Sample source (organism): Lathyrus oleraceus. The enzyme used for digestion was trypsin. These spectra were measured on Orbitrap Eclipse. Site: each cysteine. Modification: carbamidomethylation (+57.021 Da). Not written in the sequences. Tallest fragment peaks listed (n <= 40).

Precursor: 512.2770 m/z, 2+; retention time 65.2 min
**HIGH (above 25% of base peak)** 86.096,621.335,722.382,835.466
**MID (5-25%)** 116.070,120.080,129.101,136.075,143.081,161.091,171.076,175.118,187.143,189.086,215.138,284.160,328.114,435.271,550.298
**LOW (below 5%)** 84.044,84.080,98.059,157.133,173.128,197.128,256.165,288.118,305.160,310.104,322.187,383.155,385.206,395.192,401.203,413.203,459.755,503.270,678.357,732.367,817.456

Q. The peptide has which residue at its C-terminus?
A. Arginine (R)

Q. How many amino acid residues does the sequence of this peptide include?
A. Length: 9 residues.

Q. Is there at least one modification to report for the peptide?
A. No modifications to list.

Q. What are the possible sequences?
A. STITADLFR (confidence 0.99)

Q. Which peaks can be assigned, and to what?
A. 722.38 y6; 86.10 Imm-L/I; 621.34 y5; 835.47 y7; 435.27 y3; 550.30 y4; 189.09 b2; 161.09 a2; 284.16 b3-H2O; 187.14 TI-CO internal; 175.12 y1; 120.08 Imm-F; 215.14 TI internal; 171.08 b2-H2O; 322.19 y2; 305.16 y2-NH3; 197.13 TI-H2O internal; 288.12 TAD internal; 401.20 ITAD internal; 385.21 b4-H2O; 817.46 y7-H2O; 503.27 precursor-H2O^2; 459.76 y8-H2O^2

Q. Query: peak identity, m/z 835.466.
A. The signal at m/z 835.466 corresponds to y7, namely the last 7 residues (ITADLFR), charge 1+.

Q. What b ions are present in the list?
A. b2.

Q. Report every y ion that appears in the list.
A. y1, y2, y3, y4, y5, y6 and y7.